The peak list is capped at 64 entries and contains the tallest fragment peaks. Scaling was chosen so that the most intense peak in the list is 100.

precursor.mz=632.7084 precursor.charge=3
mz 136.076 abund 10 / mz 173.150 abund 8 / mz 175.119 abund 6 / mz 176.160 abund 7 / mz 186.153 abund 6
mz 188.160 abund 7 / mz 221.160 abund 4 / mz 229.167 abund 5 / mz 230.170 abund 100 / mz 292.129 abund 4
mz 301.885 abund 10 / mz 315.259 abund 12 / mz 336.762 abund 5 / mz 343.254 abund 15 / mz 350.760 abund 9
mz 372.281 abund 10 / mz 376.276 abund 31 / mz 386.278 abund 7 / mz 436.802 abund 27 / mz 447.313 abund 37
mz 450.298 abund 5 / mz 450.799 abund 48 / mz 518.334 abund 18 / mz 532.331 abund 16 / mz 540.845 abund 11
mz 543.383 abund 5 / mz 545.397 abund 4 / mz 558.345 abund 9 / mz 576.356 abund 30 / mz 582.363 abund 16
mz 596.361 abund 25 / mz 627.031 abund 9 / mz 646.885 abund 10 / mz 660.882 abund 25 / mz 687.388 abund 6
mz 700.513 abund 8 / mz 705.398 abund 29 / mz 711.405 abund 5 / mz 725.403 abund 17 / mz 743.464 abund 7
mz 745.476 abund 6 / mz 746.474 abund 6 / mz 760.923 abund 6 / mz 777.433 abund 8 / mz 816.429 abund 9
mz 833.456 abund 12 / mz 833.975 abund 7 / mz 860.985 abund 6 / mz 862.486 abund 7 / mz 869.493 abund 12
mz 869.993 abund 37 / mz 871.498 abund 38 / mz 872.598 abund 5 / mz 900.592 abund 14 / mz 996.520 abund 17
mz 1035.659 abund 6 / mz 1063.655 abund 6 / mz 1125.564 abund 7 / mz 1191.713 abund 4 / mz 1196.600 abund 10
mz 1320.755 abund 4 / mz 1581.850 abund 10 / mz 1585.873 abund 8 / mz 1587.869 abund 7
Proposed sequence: [+229.1629]-LK[+229.1629]AEYQEEAK[+229.1629]
Posterior probability: 0.99
Monoisotopic mass: 1895.0973 Da; Intensity explained: 63%; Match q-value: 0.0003; Protein match: Desmoplakin (Dsp, E9Q557); Position in protein: 1342-1351; Neutral mass: 1895.103 Da
Ion assignments: imm. Y 136.076 | tag ion 230.170 | internal-YQ 292.129 | a1+ 315.259 | b1+ 343.254 | b2++ 350.760 | y1+ 376.276 | b3++ 386.278 | y2+ 447.313 | b4++ 450.799 | b5++ 532.331 | y3-H2O+ 558.345 | y3+ 576.356 | b6++ 596.361 | p-NH3+++ 627.031 | b7++ 660.882 | y4-H2O+ 687.388 | b2+ 700.513 | y4+ 705.398 | b8++ 725.403 | b9++ 760.923 | y9++ 777.433 | y5-NH3+ 816.429 | y5+ 833.456 | a4+ 872.598 | b4+ 900.592 | y6+ 996.520 | a5+ 1035.659 | b5+ 1063.655 | y7+ 1125.564 | b6+ 1191.713 | y8+ 1196.600 | b7+ 1320.755

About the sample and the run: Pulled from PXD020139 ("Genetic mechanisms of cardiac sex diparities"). The analysed material came from Mus musculus. Hearts lysed with or without subcellular fractionation, reduced (TCEP), alkylated (CAM), methanol/chloroform precipitated, trypsin digested, TMT 10-plex labelled (adult) or label-free (e9.5), StageTip or high-pH reversed-phase fractionated into 10 fractions, LC-MS/MS on Q Exactive HF. Experimental condition: material: heart; mixed conditions: sexes and strains or genotypes in one TMT set; fraction: 3. Proteins were digested with trypsin. Instrument: Q Exactive HF; fragmentation: HCD.